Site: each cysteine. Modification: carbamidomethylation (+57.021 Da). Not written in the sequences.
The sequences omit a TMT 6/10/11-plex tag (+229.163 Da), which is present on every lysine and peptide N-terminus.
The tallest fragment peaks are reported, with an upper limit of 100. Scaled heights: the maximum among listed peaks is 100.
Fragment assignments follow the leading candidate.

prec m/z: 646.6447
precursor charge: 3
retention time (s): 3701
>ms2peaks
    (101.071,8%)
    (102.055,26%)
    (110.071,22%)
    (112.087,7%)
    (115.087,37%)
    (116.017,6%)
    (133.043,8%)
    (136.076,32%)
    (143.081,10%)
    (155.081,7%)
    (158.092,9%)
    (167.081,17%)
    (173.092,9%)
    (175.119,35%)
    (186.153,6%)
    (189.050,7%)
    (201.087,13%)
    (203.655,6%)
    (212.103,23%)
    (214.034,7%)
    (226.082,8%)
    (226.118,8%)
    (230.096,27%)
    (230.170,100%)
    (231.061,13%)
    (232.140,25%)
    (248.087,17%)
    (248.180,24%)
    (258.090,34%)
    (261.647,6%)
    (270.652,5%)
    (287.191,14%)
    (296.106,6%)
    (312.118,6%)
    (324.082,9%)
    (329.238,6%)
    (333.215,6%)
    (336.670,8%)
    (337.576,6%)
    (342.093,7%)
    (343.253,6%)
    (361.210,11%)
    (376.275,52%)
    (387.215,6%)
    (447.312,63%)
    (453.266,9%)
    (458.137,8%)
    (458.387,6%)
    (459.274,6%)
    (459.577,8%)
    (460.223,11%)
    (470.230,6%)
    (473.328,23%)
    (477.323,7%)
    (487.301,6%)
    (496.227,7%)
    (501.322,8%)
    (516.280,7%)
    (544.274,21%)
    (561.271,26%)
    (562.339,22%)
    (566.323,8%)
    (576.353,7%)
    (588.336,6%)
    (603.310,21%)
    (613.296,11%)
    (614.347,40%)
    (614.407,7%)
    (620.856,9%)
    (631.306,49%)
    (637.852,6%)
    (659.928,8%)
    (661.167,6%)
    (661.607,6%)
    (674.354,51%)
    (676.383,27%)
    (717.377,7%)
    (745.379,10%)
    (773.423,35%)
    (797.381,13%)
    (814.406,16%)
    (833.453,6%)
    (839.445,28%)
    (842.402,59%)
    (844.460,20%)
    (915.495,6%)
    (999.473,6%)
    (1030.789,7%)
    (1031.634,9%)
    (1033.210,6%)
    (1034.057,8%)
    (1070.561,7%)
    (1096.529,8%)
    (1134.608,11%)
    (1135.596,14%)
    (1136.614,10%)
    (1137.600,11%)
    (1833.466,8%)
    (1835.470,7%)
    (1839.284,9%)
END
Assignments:
| m/z | ion |
|---|---|
| 376.275 | y1 +K |
| 447.312 | y2 +A |
| 562.339 | y3 +D |
| 676.383 | y4 +N |
| 839.445 | y5 +Y |
| 999.473 | y6 +C |
| 1096.529 | y7 +P |
| 287.191 | b1 +G |
| 544.274 | b3 +PC |
| 631.306 | b4 +S |
| 842.402 | b6 +PN |
| 613.296 | b4-H2O |
| 516.280 | a3 |
| 603.310 | a4 |
| 814.406 | a6 |
| 133.043 | Imm-C(cam) |
| 136.076 | Imm-Y |
| 230.170 | whole tag |
Suggested sequence: GPCSPNPCYNDAK (confidence 0.99)
Calculated mass: 1936.9177 Da; Mass error: -2.8 ppm; From protein: Lactadherin (Mfge8, P21956); Stretches of unproven order: P2-C3, P5-N6

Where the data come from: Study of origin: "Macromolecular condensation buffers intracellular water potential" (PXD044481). Organism: Mus musculus. Conditions of this sample: material: primary lung fibroblasts; tmt channels: control, hypoosmotic, hyperosmotic, low temperature, high temperature (duplicates) mixed in one run. Protease used: trypsin. The mass spectrometer used was Q Exactive, with HCD as the fragmentation method.